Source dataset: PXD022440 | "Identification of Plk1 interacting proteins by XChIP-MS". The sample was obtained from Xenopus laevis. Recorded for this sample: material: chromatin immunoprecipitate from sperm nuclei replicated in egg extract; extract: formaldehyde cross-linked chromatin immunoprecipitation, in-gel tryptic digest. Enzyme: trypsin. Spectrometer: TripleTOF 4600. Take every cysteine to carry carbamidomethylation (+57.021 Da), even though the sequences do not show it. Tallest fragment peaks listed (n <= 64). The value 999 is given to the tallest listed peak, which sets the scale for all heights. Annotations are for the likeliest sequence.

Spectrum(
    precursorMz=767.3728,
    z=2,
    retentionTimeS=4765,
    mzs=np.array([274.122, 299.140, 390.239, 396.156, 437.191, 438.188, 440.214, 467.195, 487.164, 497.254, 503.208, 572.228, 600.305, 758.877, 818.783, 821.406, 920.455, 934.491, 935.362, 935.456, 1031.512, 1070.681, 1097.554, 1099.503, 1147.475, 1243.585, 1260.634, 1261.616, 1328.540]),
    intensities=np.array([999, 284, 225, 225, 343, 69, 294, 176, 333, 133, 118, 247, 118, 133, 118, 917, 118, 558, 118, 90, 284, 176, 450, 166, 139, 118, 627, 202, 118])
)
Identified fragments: 274.122 (b2) | 821.406 (y9) | 1260.634 (y12) | 934.491 (y10) | 1097.554 (y11) | 437.191 (b3) | 390.239 (y4) | 1243.585 (y12-NH3)
Plausible peptides: {"LCYYIGATSDAATK": 0.90}
Chemical formula: C67H104N16O23S | Precursor mass error: +8.4 ppm | Bonds covered: 5 of 13 | Measured neutral mass: 1532.731 Da